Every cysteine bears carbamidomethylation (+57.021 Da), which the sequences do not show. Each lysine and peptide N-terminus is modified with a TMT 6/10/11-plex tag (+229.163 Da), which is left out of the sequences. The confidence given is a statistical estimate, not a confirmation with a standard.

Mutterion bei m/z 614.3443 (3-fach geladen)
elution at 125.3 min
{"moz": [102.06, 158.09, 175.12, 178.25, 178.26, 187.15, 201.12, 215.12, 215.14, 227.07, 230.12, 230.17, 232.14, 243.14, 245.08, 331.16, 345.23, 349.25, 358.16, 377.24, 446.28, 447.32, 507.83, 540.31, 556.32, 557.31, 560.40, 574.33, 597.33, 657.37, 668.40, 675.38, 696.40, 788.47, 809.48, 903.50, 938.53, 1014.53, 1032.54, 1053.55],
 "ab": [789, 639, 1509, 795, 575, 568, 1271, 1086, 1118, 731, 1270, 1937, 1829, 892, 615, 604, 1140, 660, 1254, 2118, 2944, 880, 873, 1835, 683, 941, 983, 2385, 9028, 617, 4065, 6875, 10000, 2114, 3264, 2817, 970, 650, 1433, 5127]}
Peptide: FYGVLEDITQTLGR
Est. probability: 0.99
Modifications: only the fixed ones; Chemical formula: C81[13C]4H134N19[15N]O25; Theoretical neutral mass: 1839.9934 Da; Mass error: +9.6 ppm; Bonds covered: 13 of 13; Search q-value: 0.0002; Protein: DNA polymerase beta domain protein region (Dhaf_3941, B8FSG7); Organism: Desulfitobacterium hafniense; Order not fixed by the main ion series: none
Ions assigned:
- 696.40: b4
- 597.33: b3
- 675.38: y6
- 1053.55: b7
- 668.40: a4
- 809.48: b5
- 446.28: y4
- 903.50: y8
- 574.33: y5
- 377.24: b1
- 788.47: y7
- 230.17: tag ion
- 540.31: b2
- 232.14: y2
- 175.12: y1
- 1032.54: y9
- 230.12: internal-TQ
- 358.16: internal-LED
- 345.23: y3
- 215.14: internal-IT
- 215.12: y2-NH3
- 938.53: b6
- 557.31: y5-NH3
- 243.14: internal-LE
- 102.06: immonium E
- 227.07: internal-ED-H2O
- 556.32: y5-H2O
- 349.25: a1
- 1014.53: y9-H2O
- 158.09: y1-NH3
- 657.37: y6-H2O
- 245.08: internal-ED
- 331.16: internal-TQT
- 187.15: internal-IT-CO

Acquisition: The sample was prepared from Desulfitobacterium hafniense DCB-2. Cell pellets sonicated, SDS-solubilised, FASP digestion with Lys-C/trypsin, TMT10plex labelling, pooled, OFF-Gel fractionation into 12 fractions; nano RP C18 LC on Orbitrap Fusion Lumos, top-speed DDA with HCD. Sample details: strain: DCB-2; material: cells; extract: OFF-Gel peptide fraction; fraction: 01. Digestion of the proteins employed trypsin. Mass spectrometer: Orbitrap Fusion Lumos. Fragmentation method: HCD.